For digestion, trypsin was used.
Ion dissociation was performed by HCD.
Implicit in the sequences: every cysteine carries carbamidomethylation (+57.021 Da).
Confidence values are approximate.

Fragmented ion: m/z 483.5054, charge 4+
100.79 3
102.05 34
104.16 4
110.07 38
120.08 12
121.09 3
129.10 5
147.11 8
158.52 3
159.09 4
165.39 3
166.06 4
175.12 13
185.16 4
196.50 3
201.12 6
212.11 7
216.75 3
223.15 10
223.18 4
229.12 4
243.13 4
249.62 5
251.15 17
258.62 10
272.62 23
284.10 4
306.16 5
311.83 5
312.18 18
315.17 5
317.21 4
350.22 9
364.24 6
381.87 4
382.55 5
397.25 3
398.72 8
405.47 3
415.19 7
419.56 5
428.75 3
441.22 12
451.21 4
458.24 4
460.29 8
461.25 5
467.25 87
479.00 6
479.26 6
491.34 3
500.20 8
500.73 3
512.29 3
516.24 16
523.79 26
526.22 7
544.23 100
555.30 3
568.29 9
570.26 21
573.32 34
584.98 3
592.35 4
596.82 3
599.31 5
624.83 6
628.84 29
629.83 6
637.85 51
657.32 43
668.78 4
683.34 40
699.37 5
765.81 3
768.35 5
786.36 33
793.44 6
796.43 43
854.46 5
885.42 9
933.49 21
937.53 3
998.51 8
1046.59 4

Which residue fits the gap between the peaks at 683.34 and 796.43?
The peaks are 113.09 apart, matching leucine or isoleucine (L/I) with residue mass 113.08.

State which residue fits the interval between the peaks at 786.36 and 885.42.
The separation is 99.06, consistent with valine (V) at residue mass 99.07.

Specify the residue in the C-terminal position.
Arginine (R)

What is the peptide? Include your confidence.
(ac)-TRDELEVIHLIEEHR, 0.99

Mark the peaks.
102.05: imm(E)
110.07: imm(H)
175.12: y1
201.12: internal-EV-CO
212.11: y3-H2O++
223.15: internal-IH-CO
229.12: internal-EV
243.13: internal-EL
251.15: internal-IH
272.62: b4++
311.83: y7+++
312.18: y2
350.22: internal-VIH
364.24: internal-IHL
382.55: y9+++
398.72: y6++
415.19: b3
441.22: y3
458.24: y7-H2O++
467.25: y7++
479.00: precursor-H2O++++
479.26: internal-EVIH
516.24: a4
523.79: y8++
526.22: b4-H2O
544.23: b4
568.29: b9++
570.26: y4
573.32: y9++
624.83: b10++
628.84: y10-H2O++
637.85: y10++
657.32: b5
683.34: y5
768.35: b6-H2O
786.36: b6
796.43: y6
885.42: b7
933.49: y7
998.51: b8